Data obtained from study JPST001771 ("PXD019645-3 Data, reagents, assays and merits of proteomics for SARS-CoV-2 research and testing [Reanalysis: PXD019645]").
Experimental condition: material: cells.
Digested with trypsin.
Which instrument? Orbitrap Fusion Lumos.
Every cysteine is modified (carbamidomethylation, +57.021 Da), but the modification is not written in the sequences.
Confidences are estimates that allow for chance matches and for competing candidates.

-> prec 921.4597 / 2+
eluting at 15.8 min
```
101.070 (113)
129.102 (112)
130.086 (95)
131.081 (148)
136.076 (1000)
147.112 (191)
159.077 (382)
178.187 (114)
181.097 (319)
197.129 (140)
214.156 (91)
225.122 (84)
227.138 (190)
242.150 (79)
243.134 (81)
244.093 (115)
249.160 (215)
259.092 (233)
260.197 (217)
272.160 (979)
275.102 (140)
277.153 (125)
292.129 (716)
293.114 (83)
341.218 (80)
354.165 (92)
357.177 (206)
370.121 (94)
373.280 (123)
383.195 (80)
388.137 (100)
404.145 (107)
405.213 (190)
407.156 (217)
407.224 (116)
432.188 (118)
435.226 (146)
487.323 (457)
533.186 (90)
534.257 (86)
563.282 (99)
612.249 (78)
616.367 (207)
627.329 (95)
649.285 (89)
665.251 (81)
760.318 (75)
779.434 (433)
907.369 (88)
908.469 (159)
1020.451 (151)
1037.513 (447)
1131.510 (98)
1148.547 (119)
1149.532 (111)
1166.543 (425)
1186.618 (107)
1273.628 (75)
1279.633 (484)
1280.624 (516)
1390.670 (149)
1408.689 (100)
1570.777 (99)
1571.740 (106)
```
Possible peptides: {"SAIYQLEEEYENLLK": 0.99}
Modifications: none; Precursor error: -2.5 ppm; Neutral mass: 1840.905 Da
Marked peaks:
101.070 → Imm-Q
129.102 → y1-18
130.086 → y1-17
131.081 → a2
136.076 → Imm-Y
147.112 → y1
159.077 → b2
214.156 → int. QL-28
225.122 → int. LE-18
242.150 → int. QL
243.134 → int. LE
244.093 → int. EN
249.160 → int. IY-28
259.092 → int. EE
260.197 → y2
272.160 → b3
275.102 → int. EY-18
277.153 → int. IY
292.129 → int. YQ
293.114 → int. EY
341.218 → int. NLL
357.177 → int. ENL
370.121 → int. EEE-18
373.280 → y3
388.137 → int. EEE
405.213 → int. IYQ
407.156 → int. YEN
435.226 → b4
487.323 → y4
534.257 → int. YQLE
563.282 → b5
616.367 → y5
779.434 → y6
908.469 → y7
1037.513 → y8
1148.547 → y9-18
1149.532 → y9-17
1166.543 → y9
1279.633 → y10
1390.670 → y11-17
1570.777 → y12